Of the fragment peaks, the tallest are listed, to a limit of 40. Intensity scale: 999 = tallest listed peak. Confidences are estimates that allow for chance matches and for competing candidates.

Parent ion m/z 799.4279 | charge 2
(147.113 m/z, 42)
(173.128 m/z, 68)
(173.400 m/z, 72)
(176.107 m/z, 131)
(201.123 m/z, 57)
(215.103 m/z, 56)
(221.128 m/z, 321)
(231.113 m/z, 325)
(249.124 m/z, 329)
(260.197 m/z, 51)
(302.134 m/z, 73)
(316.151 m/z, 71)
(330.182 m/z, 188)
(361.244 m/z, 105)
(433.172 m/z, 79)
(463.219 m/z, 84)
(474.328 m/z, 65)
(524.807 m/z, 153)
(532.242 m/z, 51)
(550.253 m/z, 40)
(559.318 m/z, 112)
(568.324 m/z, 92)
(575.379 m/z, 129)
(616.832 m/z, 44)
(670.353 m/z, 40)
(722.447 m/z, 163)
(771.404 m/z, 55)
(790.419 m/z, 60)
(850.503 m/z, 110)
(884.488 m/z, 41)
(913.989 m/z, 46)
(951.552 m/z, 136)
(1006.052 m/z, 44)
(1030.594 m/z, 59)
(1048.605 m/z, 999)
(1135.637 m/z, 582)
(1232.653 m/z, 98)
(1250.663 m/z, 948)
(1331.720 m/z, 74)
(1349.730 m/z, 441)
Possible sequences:
#1 FTVDSPTQFTLTLK, probability 99%
Modified residues: none
Monoisotopic mass: 1596.8399 Da
Mass error: +0.8 ppm
Share of listed intensity explained: 92%
Bonds covered: 12 of 13
Protein: Bacterial extracellular solute-binding protein (FEAC_02050, A0A0D8FX36)
Location: 162-175
Stretches of unproven order: F1-T2
Marked peaks:
- y1+, 147.113
- internal TV-CO, 173.128
- internal TV, 201.123
- internal VD, 215.103
- a2+, 221.128
- b2-H2O+, 231.113
- b2+, 249.124
- y2+, 260.197
- internal VDS, 302.134
- internal TVD, 316.151
- b3-H2O+, 330.182
- y3+, 361.244
- b4+, 463.219
- y4+, 474.328
- y9++, 524.807
- b5-H2O+, 532.242
- b5+, 550.253
- y10-H2O++, 559.318
- y10++, 568.324
- y5+, 575.379
- y11-H2O++, 616.832
- y6+, 722.447
- parent-H2O++, 790.419
- y7+, 850.503
- y8+, 951.552
- y9-H2O+, 1030.594
- y9+, 1048.605
- y10+, 1135.637
- y11-H2O+, 1232.653
- y11+, 1250.663
- y12-H2O+, 1331.720
- y12+, 1349.730

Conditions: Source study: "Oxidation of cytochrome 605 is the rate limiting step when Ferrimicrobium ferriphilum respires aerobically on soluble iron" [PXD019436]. organism=Ferrimicrobium acidiphilum DSM 19497. Sample details: run type: fraction series; strain: DSM 19497; material: cells; fraction: basic reverse phase fraction 04. The peptides come from proteins digested with trypsin. Spectra were recorded on Orbitrap Fusion using HCD fragmentation.